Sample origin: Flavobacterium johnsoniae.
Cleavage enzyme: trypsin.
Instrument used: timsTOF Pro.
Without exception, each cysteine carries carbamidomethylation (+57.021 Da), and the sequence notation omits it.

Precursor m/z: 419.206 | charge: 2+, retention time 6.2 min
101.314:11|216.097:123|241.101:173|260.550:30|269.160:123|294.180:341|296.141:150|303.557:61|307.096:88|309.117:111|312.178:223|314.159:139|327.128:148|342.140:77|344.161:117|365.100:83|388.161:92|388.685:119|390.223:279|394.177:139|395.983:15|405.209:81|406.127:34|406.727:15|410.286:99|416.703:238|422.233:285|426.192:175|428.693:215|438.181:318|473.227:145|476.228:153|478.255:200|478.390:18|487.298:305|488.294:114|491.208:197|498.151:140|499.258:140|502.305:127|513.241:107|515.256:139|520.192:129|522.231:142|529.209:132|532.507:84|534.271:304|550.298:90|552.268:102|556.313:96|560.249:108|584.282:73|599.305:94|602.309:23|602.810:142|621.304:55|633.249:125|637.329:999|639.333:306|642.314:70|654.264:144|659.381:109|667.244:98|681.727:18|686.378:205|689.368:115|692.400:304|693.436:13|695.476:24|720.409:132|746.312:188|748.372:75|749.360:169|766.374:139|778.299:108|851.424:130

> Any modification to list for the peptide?
None to report.

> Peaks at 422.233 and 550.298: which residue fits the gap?
gap=128.065; residue=glutamine (Q); residue mass=128.059

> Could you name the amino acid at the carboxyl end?
Lysine, i.e. K.

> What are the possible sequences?
AESQQFK
Est. probability: 0.98

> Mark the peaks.
294.180 y2, 405.209 y3-NH3, 422.233 y3, 550.298 y4, 637.329 y5, 766.374 y6

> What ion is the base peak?
The annotation at m/z 637.329 is y5, which stands for the last 5 residues (SQQFK), charge 1+.

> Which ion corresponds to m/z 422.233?
You are looking at y3 at m/z 422.233, which corresponds to the last 3 residues (QFK), charge 1+.

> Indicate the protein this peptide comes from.
Alpha-amylase (SAMN05444388_11338, A0A1M5U864), residues 33 to 39.

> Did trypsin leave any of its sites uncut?
No site was missed.